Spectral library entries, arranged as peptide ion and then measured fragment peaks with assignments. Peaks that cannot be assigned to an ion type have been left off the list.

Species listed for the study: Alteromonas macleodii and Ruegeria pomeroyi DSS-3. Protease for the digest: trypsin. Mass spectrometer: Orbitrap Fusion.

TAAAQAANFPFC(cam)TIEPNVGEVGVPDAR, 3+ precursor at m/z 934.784
246.156/100 y2
1209.622/98 y12
458.237/65 y4
899.457/58 y9
846.410/40 b9
614.326/38 y6
212.103/38 internal PN
1338.664/25 y13
713.394/24 y7
605.314/16 y12 2+
311.171/16 internal PNV
175.119/15 y1
244.129/15 b3
497.235/15 b6-NH3
341.146/14 internal EPN
998.527/14 y10
504.210/13 internal C(cam)TIE
829.386/13 b9-NH3
748.335/13 internal PFC(cam)TIE
173.092/12 b2
441.208/11 y4-NH3
315.166/11 b4
842.437/10 y8
514.263/10 b6
323.135/10 internal EPN-H2O
699.341/9 b8
1112.573/9 y11
682.316/9 b8-NH3
405.158/8 internal PFC(cam)
215.139/8 internal TI
557.302/8 y5
368.193/8 internal PNVG
271.140/8 internal AAQ
443.225/8 b5
828.400/7 b9-H2O
200.103/7 internal AQ
187.144/7 internal TI-CO
1321.649/7 y13-NH3
1320.660/7 y13-H2O
585.302/7 b7
496.252/7 b6-H2O
284.124/6 internal PDA
P(correct): 0.90